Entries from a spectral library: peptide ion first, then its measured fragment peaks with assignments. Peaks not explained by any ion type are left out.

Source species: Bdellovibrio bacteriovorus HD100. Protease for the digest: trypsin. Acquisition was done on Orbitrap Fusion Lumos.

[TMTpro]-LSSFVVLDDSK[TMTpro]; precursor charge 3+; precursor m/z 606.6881
120.081	146	immonium F
213.161	26	VL internal
229.118	41	LD internal
305.214	45	whole tag
328.187	40	VLD internal
344.145	45	LDD internal
418.298	115	b1
451.320	275	y1
505.331	77	b2
538.353	321	y2
574.353	164	b3-H2O
592.361	299	b3
653.379	252	y3
711.437	158	a4
721.419	147	b4-H2O
739.430	999	b4
750.398	83	y4-H2O
768.403	440	y4
810.503	103	a5
838.498	687	b5
863.479	37	y5-H2O
881.490	164	y5
937.566	214	b6
980.561	27	y6
Confidence: very strong

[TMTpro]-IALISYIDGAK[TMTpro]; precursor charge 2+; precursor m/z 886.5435
305.214	561	whole tag
390.304	372	a1
418.298	917	b1
451.320	999	y1
489.335	622	b2
576.828	293	y8-H2O²⁺
579.380	846	y3
602.421	927	b3
694.404	343	y4
715.502	653	b4
807.501	210	y5
965.602	215	b6
970.545	262	y6
1039.577	240	y7-H2O
1057.582	679	y7
1152.668	207	y8-H2O
1170.663	347	y8
1193.708	298	b8
1354.795	270	y10
Confidence: very strong

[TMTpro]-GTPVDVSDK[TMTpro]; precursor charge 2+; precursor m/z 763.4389
305.214	220	whole tag
312.155	43	PVD internal
334.241	36	a1
362.236	320	b1
411.224	33	PVDV internal
435.288	258	a2
445.272	47	b2-H2O
451.320	872	y1
463.283	959	b2
532.299	35	y7²⁺
542.323	21	b3-H2O
548.338	23	y2-H2O
566.346	198	y2
613.282	57	PVDVSD internal
631.409	134	a4
635.367	21	y3-H2O
653.378	585	y3
659.404	285	b4
752.447	692	y4
754.433	315	precursor-H2O²⁺
756.419	49	b5-H2O
774.431	999	b5
845.501	42	a6
849.459	23	y5-H2O
855.490	17	b6-H2O
867.474	383	y5
873.498	333	b6
942.526	24	b7-H2O
960.532	138	b7
966.544	49	y6
1045.578	33	y7-H2O
1057.549	33	b8-H2O
1063.594	837	y7
1075.558	501	b8
1146.635	20	y8-H2O
1164.641	102	y8
Confidence: very strong

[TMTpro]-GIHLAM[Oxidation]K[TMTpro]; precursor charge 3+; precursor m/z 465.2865
110.071	515	immonium H
223.155	40	IH-CO internal
251.150	50	IH internal
267.681	67	y2-CH4SO²⁺
299.681	23	y2²⁺
305.213	104	whole tag
306.692	823	b3²⁺
362.235	231	b1
363.234	161	b4²⁺
398.753	137	b5²⁺
443.954	61	precursor-CH4SO³⁺
447.324	206	a2
451.319	289	y1
475.319	999	b2
534.355	284	y2-CH4SO
584.382	128	a3
598.355	104	y2
605.393	399	y3-CH4SO
612.378	381	b3
669.391	183	y3
718.477	108	y4-CH4SO
725.464	50	b4
782.472	37	y4
796.502	24	b5
1015.597	22	y6-NH3
Confidence: very strong

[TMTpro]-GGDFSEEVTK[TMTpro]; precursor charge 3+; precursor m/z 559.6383
120.081	160	immonium F
201.123	57	VT internal
217.082	75	SE internal
241.082	65	EE-H2O internal
259.092	87	EE internal
276.687	43	y2²⁺
305.214	68	whole tag
328.114	25	SEE-H2O internal
346.123	36	SEE internal
362.236	40	b1
419.258	64	b2
451.320	517	y1
534.284	667	b3
552.367	999	y2
633.426	21	y3-H2O
651.436	207	y3
653.359	72	a4
681.352	438	b4
740.388	51	a5
750.374	388	b5-H2O
762.466	32	y4-H2O
768.384	298	b5
780.479	66	y4
869.430	55	a6
879.415	43	b6-H2O
897.426	368	b6
998.474	70	a7
1008.455	11	b7-H2O
1026.469	300	b7
Confidence: very strong

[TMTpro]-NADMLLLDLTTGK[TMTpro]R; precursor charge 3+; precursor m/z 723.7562
227.175	30	LL internal
305.214	112	whole tag
332.724	25	y3²⁺
342.201	36	LLD internal
391.263	24	a1
419.257	196	b1
490.315	999	y6²⁺
547.828	27	y7²⁺
604.365	149	y8²⁺
605.319	589	b3
647.413	105	y3-NH3
660.912	68	y9²⁺
664.440	54	y3
717.752	153	precursor-H2O³⁺
736.360	570	b4
748.471	140	y4-NH3
765.491	132	y4
782.975	302	y11²⁺
840.485	57	y12²⁺
849.438	531	b5
866.538	195	y5
876.005	111	y13²⁺
962.519	234	b6
979.623	351	y6
1094.646	383	y7
1190.636	397	b8
1207.732	429	y8
1320.811	318	y9
1433.903	136	y10
1564.936	110	y11
1679.966	123	y12
1750.998	81	y13
Confidence: very strong